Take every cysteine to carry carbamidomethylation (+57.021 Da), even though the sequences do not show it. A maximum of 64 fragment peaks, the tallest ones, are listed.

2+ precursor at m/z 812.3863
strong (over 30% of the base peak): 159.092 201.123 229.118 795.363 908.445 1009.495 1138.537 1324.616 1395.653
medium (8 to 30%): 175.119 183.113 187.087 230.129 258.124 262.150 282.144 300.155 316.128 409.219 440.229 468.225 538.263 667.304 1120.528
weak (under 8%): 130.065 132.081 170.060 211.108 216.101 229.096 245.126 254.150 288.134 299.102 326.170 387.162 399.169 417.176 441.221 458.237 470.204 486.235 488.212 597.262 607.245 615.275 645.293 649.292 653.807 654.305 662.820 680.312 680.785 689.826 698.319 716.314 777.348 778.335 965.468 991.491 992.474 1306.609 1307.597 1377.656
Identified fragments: 175.119 y1 +R; 262.150 y2 +S; 409.219 y3 +F; 538.263 y4 +E; 667.304 y5 +E; 795.363 y6 +Q; 908.445 y7 +L; 1009.495 y8 +T; 1138.537 y9 +E; 1324.616 y10 +W; 1395.653 y11 +A; 229.118 b2 +EV; 300.155 b3 +A; 486.235 b4 +W; 615.275 b5 +E; 245.126 y2-NH3; 649.292 y5-H2O; 777.348 y6-H2O; 778.335 y6-NH3; 991.491 y8-H2O; 992.474 y8-NH3; 1120.528 y9-H2O; 1306.609 y10-H2O; 1307.597 y10-NH3; 653.807 y10-H2O^2; 654.305 y10-NH3^2; 211.108 b2-H2O; 282.144 b3-H2O; 468.225 b4-H2O; 597.262 b5-H2O; 201.123 a2; 458.237 a4; 230.129 int AW-CO; 258.124 int AW; 288.134 int WE-CO; 316.128 int WE; 399.169 int WET-H2O; 417.176 int WET; 488.212 int AWET; 159.092 imm. W
Candidate: EVAWETLQEEFSR [0.99]
Modified residues: none; Chemical formula: C72H106N18O25; Precursor error: +0.2 ppm; Bonds covered: 11 of 12; Protein's organism: Homo sapiens; Order not shown by the fragments: E1-V2

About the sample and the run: Sample: Homo sapiens. Sample conditions: run type: fraction series; strain: Hep3B; material: cells; health: hepatocellular carcinoma; method: Q Exactive, data-dependent LC-MS/MS; fraction: fraction 2. Tandem mass spectra were obtained by HCD.